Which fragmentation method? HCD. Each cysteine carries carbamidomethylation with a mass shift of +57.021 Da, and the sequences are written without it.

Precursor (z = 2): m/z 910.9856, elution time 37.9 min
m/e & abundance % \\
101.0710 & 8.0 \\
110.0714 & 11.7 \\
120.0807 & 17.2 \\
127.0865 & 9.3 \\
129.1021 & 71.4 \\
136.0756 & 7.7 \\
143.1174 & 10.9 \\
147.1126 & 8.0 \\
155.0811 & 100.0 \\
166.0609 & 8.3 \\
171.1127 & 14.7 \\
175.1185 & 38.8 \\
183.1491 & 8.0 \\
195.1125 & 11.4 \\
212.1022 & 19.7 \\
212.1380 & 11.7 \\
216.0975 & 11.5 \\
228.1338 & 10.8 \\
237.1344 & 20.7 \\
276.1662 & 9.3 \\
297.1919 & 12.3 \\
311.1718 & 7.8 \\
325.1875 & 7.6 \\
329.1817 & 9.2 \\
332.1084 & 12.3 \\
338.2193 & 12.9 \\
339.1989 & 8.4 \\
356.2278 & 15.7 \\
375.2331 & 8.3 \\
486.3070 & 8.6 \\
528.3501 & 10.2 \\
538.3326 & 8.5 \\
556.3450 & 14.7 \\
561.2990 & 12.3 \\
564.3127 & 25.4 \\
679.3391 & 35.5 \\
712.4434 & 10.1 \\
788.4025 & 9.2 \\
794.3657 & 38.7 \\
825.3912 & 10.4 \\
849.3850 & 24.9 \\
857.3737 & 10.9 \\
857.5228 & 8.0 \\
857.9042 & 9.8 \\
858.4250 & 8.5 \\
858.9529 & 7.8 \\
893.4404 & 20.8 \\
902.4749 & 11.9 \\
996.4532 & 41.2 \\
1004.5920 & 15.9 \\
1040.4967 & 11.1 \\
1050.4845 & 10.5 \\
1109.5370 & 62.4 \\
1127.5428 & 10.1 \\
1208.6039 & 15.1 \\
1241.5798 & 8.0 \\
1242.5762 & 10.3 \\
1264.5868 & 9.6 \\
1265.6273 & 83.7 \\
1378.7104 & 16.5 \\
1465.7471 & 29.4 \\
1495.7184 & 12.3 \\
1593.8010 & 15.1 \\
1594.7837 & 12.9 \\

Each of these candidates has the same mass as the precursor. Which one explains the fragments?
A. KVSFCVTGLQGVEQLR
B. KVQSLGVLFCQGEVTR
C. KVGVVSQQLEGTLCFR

Option B, KVQSLGVLFCQGEVTR.

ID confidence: firm
What each peak is: 175.1185 y1 | 276.1662 y2 | 375.2331 y3 | 561.2990 y5 | 849.3850 y7 | 996.4532 y8 | 1109.5370 y9 | 1208.6039 y10 | 1265.6273 y11 | 1378.7104 y12 | 1465.7471 y13 | 1593.8010 y14 | 356.2278 b3 | 556.3450 b5 | 788.4025 y14-H2O(2+) | 338.2193 b3-H2O | 339.1989 b3-NH3 | 538.3326 b5-H2O | 528.3501 a5 | 902.4749 parent-NH3(2+) | 143.1174 int. LG-CO | 171.1127 int. LG | 216.0975 int. QS | 228.1338 int. VQ | 311.1718 int. QSL-H2O | 329.1817 int. QSL | 101.0710 Imm-Q | 120.0807 Imm-F